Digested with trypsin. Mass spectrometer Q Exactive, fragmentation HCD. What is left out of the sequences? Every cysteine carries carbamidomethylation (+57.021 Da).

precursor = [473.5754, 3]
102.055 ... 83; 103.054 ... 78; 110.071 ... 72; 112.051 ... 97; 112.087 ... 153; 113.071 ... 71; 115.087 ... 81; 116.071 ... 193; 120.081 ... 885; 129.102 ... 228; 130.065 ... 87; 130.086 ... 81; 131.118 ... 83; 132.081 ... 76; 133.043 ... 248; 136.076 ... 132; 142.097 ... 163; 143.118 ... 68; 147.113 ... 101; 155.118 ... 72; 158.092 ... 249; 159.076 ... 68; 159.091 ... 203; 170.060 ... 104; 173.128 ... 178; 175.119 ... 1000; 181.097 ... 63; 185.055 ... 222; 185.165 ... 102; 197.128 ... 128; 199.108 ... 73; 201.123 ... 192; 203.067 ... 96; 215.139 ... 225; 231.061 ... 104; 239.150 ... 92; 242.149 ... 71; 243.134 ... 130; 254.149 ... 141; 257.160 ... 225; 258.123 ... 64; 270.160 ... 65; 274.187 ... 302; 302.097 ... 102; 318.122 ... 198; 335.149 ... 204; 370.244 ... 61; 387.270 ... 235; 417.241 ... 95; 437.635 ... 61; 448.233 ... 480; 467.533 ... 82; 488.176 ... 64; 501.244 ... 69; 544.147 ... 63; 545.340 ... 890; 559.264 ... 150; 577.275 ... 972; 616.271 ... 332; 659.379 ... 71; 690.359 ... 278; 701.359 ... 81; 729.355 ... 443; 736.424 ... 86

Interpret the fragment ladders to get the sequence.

The precursor at m/z 473.5754 with charge 3+ has a neutral mass of 1417.704 Da.

We read the y series from the C-terminus, starting from water plus a proton (19.018):
y1 175.119: +156.101 = R
y2 335.149: +160.030 = C(+57.02)
y3 448.233: +113.084 = L/I
y4 577.275: +129.042 = E
y5 690.359: +113.084 = L/I
The last y ion falls 728.35 short of MH+, which corresponds to a gap of unknown composition

b series from the N-terminal end, starting value H+ (1.007):
b(n) 501.244: +500.237 = a gap of unknown composition
b(n) 616.271: +115.027 = D
b(n) 729.355: +113.084 = L/I

Putting the steps together: [500.237 Da]DLLELCR. This is not a full sequence. Any L could be I.

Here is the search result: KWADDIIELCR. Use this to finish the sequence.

KWAD weighs 500.238, for the gap of 500.237.
Its calculated mass is 1417.702 Da, and the precursor gives 1417.704.

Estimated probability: 99%
Fragment ions: 175.119 -> y1, 335.149 -> y2, 448.233 -> y3, 577.275 -> y4, 690.359 -> y5, 158.092 -> b2++, 501.244 -> b4, 616.271 -> b5, 729.355 -> b6, 318.122 -> y2-NH3, 559.264 -> y4-H2O, 701.359 -> a6, 302.097 -> internal ADD, 488.176 -> internal WADD, 102.055 -> imm E, 112.087 -> imm R-NH3, 133.043 -> imm C(cam), 159.091 -> imm W